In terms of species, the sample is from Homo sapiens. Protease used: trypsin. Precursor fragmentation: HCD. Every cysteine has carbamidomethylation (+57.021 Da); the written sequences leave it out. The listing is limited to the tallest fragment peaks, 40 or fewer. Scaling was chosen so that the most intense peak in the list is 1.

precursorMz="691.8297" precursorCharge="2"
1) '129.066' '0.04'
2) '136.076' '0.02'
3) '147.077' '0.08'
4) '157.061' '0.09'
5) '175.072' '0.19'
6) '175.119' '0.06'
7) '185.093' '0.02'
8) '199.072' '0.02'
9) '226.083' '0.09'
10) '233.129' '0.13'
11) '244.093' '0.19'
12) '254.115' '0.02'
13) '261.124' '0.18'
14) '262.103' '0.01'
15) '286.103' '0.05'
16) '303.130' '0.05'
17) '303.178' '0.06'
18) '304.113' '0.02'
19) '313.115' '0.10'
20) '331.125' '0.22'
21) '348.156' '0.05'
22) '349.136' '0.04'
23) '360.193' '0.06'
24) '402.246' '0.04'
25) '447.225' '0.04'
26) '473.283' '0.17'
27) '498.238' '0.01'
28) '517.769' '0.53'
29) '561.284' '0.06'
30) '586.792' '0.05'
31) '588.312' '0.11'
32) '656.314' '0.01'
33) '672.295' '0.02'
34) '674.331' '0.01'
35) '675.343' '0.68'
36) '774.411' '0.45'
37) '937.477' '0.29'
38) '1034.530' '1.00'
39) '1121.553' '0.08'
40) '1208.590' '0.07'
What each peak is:
175.12  y1
303.18  y2
402.25  y3
473.28  y4
588.31  y5
675.34  y6
774.41  y7
937.48  y8
1034.53  y9
517.77  y9++
1121.55  y10
561.28  y10++
1208.59  y11
175.07  b2
262.10  b3
349.14  b4
157.06  b2-H2O
244.09  b3-H2O
331.13  b4-H2O
147.08  a2
185.09  int(SP)
233.13  int(PY-CO)
261.12  int(PY)
348.16  int(SPY)
360.19  int(PYV)
447.23  int(SPYV)
136.08  imm. Y
Candidates:
  SSSSPYVSN(+0.98)AVQR (prob. 99%)
Calculated monoisotopic mass: 1381.6474 Da; Error: -1.8 ppm; Matched intensity: 91%; Protein match: Angiopoietin-2 (ANGPT2, O15123); Protein's organism: Homo sapiens; Residues the ladder does not order: none